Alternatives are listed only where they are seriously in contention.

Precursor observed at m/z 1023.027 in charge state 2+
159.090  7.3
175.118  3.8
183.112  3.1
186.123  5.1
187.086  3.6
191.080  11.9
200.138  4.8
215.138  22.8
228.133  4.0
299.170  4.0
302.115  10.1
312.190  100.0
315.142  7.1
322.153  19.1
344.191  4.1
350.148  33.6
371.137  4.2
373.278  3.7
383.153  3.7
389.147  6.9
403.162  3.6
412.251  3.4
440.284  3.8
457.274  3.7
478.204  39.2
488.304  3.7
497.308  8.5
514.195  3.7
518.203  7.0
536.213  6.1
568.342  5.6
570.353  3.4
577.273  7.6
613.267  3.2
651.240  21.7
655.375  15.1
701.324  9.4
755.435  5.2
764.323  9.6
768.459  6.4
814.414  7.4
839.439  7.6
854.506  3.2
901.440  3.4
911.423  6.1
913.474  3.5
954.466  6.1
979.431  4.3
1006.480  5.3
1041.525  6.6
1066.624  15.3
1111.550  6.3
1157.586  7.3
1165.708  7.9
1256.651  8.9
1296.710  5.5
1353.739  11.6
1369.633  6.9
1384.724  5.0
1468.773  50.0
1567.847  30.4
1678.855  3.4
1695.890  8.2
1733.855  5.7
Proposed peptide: YWQVN[Deamidated]GMVGQLLSAGKPPV - almost certain
PTMs: deamidation on N5
Chemical formula: C94H145N23O26S
Calculated mass: 2044.0452 Da
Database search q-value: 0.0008
Species: Arabidopsis thaliana
Neutral mass: 2044.039 Da
Order not shown by the fragments: Y1-W2, G6-V8, G9-L11, P18-V19
Fragment matches: 159.090 is imm. W | 186.123 is int GK | 200.138 is int QV-CO | 215.138 is y2 | 228.133 is int QV | 299.170 is int GQL | 312.190 is y3 | 315.142 is int WQ | 322.153 is a2 | 344.191 is int SAGK | 350.148 is b2 | 403.162 is int VN[Deamidated]GM | 412.251 is int GQLL | 440.284 is y4 | 478.204 is b3 | 497.308 is y5 | 568.342 is y6 | 577.273 is b4 | 655.375 is y7 | 768.459 is y8 | 839.439 is y17-H2O++ | 979.431 is b8 | 1066.624 is y11 | 1353.739 is y14 | 1468.773 is y15 | 1567.847 is y16 | 1678.855 is y17-NH3 | 1695.890 is y17 | 1733.855 is b16

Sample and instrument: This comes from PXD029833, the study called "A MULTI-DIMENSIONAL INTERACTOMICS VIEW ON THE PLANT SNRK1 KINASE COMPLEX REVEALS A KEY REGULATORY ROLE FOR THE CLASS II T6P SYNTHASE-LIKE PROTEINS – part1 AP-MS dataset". Species of origin: Arabidopsis thaliana. The study maps the protein interaction landscape of the plant SnRK1 kinase complex in Arabidopsis. This part holds affinity purification–mass spectrometry runs of GSrhino-tagged SnRK1 subunits and interactors, expressed in cell cultures or seedlings, with some experiments using DSP cross-linking or digitonin. The peptides come from proteins digested with trypsin.